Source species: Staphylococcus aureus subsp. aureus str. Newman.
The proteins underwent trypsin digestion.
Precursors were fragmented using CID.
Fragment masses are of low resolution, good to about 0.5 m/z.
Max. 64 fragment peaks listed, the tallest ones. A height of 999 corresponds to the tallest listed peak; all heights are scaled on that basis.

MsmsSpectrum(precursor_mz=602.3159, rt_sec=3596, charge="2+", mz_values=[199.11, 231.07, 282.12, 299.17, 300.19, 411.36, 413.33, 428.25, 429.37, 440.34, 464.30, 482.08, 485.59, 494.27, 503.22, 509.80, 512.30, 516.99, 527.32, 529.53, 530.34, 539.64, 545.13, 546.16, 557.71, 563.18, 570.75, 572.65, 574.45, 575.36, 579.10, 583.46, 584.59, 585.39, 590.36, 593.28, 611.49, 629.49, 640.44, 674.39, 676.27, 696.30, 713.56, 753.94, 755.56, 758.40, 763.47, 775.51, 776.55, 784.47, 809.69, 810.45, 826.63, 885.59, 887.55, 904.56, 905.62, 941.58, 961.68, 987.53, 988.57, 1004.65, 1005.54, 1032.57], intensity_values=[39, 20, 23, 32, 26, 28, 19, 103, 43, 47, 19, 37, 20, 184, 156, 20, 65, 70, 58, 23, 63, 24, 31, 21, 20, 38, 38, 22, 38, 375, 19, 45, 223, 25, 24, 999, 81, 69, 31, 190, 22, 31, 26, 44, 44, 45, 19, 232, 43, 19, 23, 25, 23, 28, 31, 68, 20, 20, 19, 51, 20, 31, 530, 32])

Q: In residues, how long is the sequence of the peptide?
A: A total of 10 residues.

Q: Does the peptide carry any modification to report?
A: Yes, report a heavy SILAC label on R10.

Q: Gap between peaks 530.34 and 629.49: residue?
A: Delta = 99.15; match: valine (V) (residue mass 99.07).

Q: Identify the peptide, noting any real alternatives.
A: VVTETVFENR[Label:13C(6)15N(4)] (confidence 0.99)

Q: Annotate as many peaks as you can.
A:
| m/z | ion |
|---|---|
| 299.17 | y2 |
| 428.25 | y3 |
| 494.27 | y8-18(2+) |
| 503.22 | y8(2+) |
| 512.30 | b5-18 |
| 530.34 | b5 |
| 575.36 | y4 |
| 593.28 | prec-18(2+) |
| 611.49 | b6-18 |
| 629.49 | b6 |
| 674.39 | y5 |
| 775.51 | y6 |
| 904.56 | y7 |
| 987.53 | y8-18 |
| 1005.54 | y8 |

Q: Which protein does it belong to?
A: UDP-N-acetylglucosamine 1-carboxyvinyltransferase 1 (murA1, Q931H5), residues 325 to 334.

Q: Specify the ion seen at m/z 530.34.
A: The signal at m/z 530.34 is annotated b5: the first 5 residues (VVTET), charge 1+.

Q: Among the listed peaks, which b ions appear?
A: b5 and b6.